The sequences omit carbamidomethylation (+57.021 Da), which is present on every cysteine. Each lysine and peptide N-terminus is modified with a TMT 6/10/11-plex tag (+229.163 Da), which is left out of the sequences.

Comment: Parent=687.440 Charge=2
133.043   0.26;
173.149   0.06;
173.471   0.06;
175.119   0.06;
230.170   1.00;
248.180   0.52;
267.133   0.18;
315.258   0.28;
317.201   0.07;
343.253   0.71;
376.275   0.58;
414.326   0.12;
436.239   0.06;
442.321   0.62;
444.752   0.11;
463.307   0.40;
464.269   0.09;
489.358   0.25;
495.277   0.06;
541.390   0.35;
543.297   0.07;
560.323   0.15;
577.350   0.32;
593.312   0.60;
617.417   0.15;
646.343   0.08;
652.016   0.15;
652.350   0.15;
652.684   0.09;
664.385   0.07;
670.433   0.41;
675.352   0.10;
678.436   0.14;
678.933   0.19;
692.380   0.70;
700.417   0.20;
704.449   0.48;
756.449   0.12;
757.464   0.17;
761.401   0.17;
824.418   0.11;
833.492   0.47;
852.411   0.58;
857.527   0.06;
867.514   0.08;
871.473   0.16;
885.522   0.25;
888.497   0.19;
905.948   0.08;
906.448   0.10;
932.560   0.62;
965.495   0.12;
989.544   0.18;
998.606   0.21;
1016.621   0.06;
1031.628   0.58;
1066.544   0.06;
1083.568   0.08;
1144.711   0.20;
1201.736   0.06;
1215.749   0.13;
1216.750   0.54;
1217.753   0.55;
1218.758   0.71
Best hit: LVVESQLK
P(correct): 99%
Modified residues: only the fixed ones | Monoisotopic mass: 1372.8695 Da | Explained intensity: 47% | Backbone bonds with an ion: 7 of 7 | Protein: Isoleucine--tRNA ligase, cytoplasmic (CTHT_0007350, G0RYN8) | Protein positions: 383-390 | Organism: Chaetomium thermophilum | Observed mass: 1372.865 Da | Order taken from the database: none
Peak identities:
133.043   0.26 n/a;
173.149   0.06 n/a;
173.471   0.06 n/a;
175.119   0.06 n/a;
230.170   1.00 cleaved tag;
248.180   0.52 n/a;
267.133   0.18 n/a;
315.258   0.28 a1;
317.201   0.07 n/a;
343.253   0.71 b1;
376.275   0.58 y1;
414.326   0.12 a2;
436.239   0.06 n/a;
442.321   0.62 b2;
444.752   0.11 n/a;
463.307   0.40 n/a;
464.269   0.09 n/a;
489.358   0.25 y2;
495.277   0.06 n/a;
541.390   0.35 b3;
543.297   0.07 n/a;
560.323   0.15 n/a;
577.350   0.32 n/a;
593.312   0.60 n/a;
617.417   0.15 y3;
646.343   0.08 n/a;
652.016   0.15 n/a;
652.350   0.15 n/a;
652.684   0.09 n/a;
664.385   0.07 n/a;
670.433   0.41 b4;
675.352   0.10 n/a;
678.436   0.14 precursor-H2O²⁺;
678.933   0.19 precursor-NH3²⁺;
692.380   0.70 n/a;
700.417   0.20 n/a;
704.449   0.48 y4;
756.449   0.12 n/a;
757.464   0.17 b5;
761.401   0.17 n/a;
824.418   0.11 n/a;
833.492   0.47 y5;
852.411   0.58 n/a;
857.527   0.06 a6;
867.514   0.08 b6-H2O;
871.473   0.16 n/a;
885.522   0.25 b6;
888.497   0.19 n/a;
905.948   0.08 n/a;
906.448   0.10 n/a;
932.560   0.62 y6;
965.495   0.12 n/a;
989.544   0.18 n/a;
998.606   0.21 b7;
1016.621   0.06 n/a;
1031.628   0.58 y7;
1066.544   0.06 n/a;
1083.568   0.08 n/a;
1144.711   0.20 n/a;
1201.736   0.06 n/a;
1215.749   0.13 n/a;
1216.750   0.54 n/a;
1217.753   0.55 n/a;
1218.758   0.71 n/a

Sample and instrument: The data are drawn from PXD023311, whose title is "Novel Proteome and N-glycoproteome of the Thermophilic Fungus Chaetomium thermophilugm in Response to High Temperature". The biological material was derived from Thermochaetoides thermophila. Sample details: strain: CGMCC 3.17990; material: mycelium; medium: CCM medium; time: 3 days growth; temperature: 30, 50 and 55 °C mixed in one TMT set; fraction: 11. Protease used: trypsin. MS2 spectra: HCD, acquired on Q Exactive Plus.